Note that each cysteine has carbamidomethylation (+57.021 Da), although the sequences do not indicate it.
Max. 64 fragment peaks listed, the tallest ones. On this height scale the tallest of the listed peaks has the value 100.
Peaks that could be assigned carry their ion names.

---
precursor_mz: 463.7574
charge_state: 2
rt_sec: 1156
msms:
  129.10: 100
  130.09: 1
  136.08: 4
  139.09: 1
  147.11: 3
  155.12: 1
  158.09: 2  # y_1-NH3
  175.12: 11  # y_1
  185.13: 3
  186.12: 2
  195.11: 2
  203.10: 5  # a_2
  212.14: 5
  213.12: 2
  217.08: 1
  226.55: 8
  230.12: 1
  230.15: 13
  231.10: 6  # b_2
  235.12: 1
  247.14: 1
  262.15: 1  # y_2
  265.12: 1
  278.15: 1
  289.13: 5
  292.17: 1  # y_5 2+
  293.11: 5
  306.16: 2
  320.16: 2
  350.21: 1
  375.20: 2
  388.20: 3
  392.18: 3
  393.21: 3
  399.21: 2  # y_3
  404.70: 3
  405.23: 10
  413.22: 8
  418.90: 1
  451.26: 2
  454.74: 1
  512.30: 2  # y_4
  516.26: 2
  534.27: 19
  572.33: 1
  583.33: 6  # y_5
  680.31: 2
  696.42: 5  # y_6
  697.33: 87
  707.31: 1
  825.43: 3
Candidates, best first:
* TEIALHSR (90%)
Modified residues: none | Molecular formula: C39H67N13O13 | Precursor error: +2.3 ppm | Explained intensity: 11% | Cleavages seen: 6 of 7 | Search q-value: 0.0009 | From protein: CotH protein (Ferpe_1819, H9UEC7) | Observed mass: 925.500 Da | Order not shown by the fragments: T1-E2
Another precursor seems to contribute: TKYEVMR/2 at m/z 463.74, with b_2 230.15, y_2 306.16, b_3 393.21, y_3 405.23, y_4 534.27, y_5 697.33, y_6 825.43

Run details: The sample was sourced from Fervidobacterium pennivorans DSM 9078. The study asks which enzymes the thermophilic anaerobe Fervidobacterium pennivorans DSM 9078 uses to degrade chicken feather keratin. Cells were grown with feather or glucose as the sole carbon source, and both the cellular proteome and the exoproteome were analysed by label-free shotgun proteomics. Sample details: strain: DSM 9078; genome: CP003260. Protease used: trypsin. Acquired on Orbitrap Exploris 480.